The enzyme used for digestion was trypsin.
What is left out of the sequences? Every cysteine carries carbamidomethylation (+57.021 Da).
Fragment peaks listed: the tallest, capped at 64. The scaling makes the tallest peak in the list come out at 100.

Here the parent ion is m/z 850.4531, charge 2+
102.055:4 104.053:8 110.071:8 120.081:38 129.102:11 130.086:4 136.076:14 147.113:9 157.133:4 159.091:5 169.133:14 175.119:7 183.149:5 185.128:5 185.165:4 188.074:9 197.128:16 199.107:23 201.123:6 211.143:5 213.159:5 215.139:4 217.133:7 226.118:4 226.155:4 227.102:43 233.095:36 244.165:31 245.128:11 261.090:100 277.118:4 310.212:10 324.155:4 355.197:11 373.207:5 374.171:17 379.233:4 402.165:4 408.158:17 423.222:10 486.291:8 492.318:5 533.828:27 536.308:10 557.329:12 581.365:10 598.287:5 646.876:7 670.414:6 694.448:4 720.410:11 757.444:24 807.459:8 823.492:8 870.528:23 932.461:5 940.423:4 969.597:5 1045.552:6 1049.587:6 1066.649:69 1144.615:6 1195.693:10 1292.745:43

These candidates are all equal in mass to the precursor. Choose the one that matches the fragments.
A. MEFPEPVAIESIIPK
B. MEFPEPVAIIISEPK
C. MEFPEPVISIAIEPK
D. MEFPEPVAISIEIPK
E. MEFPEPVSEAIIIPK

Answer: C (MEFPEPVISIAIEPK).

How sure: almost certain, 99%
Fragment ions: 102.055: imm(E), 104.053: imm(M), 120.081: imm(F), 129.102: y1-18, 130.086: y1-17, 147.113: y1, 157.133: int(IA-28), 169.133: int(PV-28), 185.128: int(IA), 185.165: int(VI-28), 197.128: int(PV), 199.107: int(PE-28), 201.123: int(IS), 213.159: int(VI), 217.133: int(FP-28), 226.155: y2-18, 227.102: int(PE), 233.095: a2, 244.165: y2, 245.128: int(FP), 261.090: b2, 277.118: int(EF), 310.212: int(PVI), 324.155: int(PEP), 355.197: y3-18, 373.207: y3, 374.171: int(EFP), 408.158: b3, 423.222: int(PEPV), 486.291: y4, 533.828: y10^2+, 536.308: int(PEPVI), 557.329: y5, 581.365: int(PVISIA), 646.876: y12^2+, 670.414: y6, 720.410: y13^2+, 757.444: y7, 870.528: y8, 969.597: y9, 1066.649: y10, 1195.693: y11, 1292.745: y12